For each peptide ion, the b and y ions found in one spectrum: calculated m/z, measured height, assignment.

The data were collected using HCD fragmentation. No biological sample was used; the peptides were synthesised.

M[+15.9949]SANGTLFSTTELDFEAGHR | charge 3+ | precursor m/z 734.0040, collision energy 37
175.119 0.420 = y1
235.075 0.580 = b2
306.112 0.210 = b3
312.178 0.080 = y2
358.677 0.060 = y6^2
369.199 0.170 = y3
416.191 0.040 = y7^2
440.236 0.630 = y4
472.733 0.050 = y8^2
477.176 0.090 = b5
569.279 0.390 = y5
578.224 0.070 = b6
691.308 0.140 = b7
716.347 0.840 = y6
831.374 1.000 = y7
838.376 0.040 = b8
944.458 0.790 = y8
1073.501 0.470 = y9
1174.549 0.460 = y10
1275.596 0.250 = y11
1362.628 0.420 = y12
1509.697 0.210 = y13

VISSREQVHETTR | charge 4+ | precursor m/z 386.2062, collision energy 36
175.119 0.380 = y1
213.160 0.050 = b2
276.167 0.100 = y2
322.162 0.370 = y5^2
371.696 0.030 = y6^2
377.214 0.520 = y3
443.888 0.180 = y11^3
481.583 0.040 = y12^3
506.257 1.000 = y4
578.297 0.020 = y9^2
621.813 0.130 = y10^2
643.316 0.590 = y5
665.329 0.600 = y11^2
742.384 0.090 = y6
800.426 0.080 = b7
870.443 0.050 = y7
999.485 0.040 = y8

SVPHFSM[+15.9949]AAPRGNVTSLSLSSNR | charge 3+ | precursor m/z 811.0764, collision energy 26
187.108 0.167 = b2
421.219 0.083 = b4
568.288 0.083 = b5
744.400 0.167 = y14^2
779.918 0.083 = y15^2
815.437 0.167 = y16^2
888.955 0.083 = y17^2
932.471 0.667 = y18^2
1006.005 1.000 = y19^2
1074.534 0.333 = y20^2
1123.061 0.667 = y21^2

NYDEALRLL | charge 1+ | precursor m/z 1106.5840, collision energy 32
278.114 0.120 = b2
393.140 0.090 = b3
401.287 0.130 = y3
522.183 0.200 = b4
585.408 0.400 = y5
593.220 0.200 = b5
714.451 1.000 = y6
862.405 0.480 = b7
975.489 0.090 = b8

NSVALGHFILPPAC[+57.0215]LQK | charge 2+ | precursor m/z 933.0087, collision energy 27
147.113 0.040 = y1
202.082 0.030 = b2
275.171 0.070 = y2
301.151 0.100 = b3
372.188 0.110 = b4
388.255 0.040 = y3
485.272 0.020 = b5
548.286 0.040 = y4
662.366 0.040 = y11^2
679.352 0.160 = b7
716.376 0.080 = y6
782.937 0.070 = y14^2
813.429 1.000 = y7
826.421 0.200 = b8
832.471 0.030 = y15^2
926.513 0.180 = y8
939.505 0.230 = b9
1039.597 0.110 = y9
1052.589 0.600 = b10
1186.665 0.160 = y10
1317.731 0.020 = b13
1323.724 0.070 = y11
1380.746 0.140 = y12
1477.762 0.020 = b14

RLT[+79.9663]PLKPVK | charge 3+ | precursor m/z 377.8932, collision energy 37
147.113 0.520 = y1
172.121 0.030 = y3^2
246.181 0.220 = y2
270.192 1.000 = b2
341.237 0.030 = y6^2
343.234 0.660 = y3
443.749 0.020 = b7^2
451.206 0.050 = b3
471.329 0.150 = y4
584.413 0.060 = y5
661.343 0.030 = b5
681.466 0.020 = y6
789.438 0.010 = b6

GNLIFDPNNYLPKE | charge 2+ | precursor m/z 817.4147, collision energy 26
148.060 0.130 = y1
172.072 0.310 = b2
276.155 0.100 = y2
285.156 1.000 = b3
373.208 0.690 = y3
398.240 0.230 = b4
486.292 0.150 = y4
545.308 0.030 = b5
649.356 0.030 = y5
660.335 0.060 = b6
675.340 0.040 = y11^2
743.888 0.040 = b13^2
974.494 0.560 = y8
1089.521 0.290 = y9
1148.537 0.060 = b10
1236.589 0.590 = y10
1261.621 0.120 = b11
1349.674 0.130 = y11

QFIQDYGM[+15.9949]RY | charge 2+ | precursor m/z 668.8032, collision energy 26
182.081 0.050 = y1
276.134 0.470 = b2
338.182 0.110 = y2
389.218 0.340 = b3
474.698 0.190 = y7^2
485.218 0.050 = y3
517.277 0.040 = b4
531.240 0.170 = y8^2
542.239 0.520 = y4
578.266 0.090 = b9^2
604.774 0.020 = y9^2
632.304 0.040 = b5
705.302 0.540 = y5
820.329 0.810 = y6
948.388 1.000 = y7
1061.472 0.690 = y8
1208.541 0.080 = y9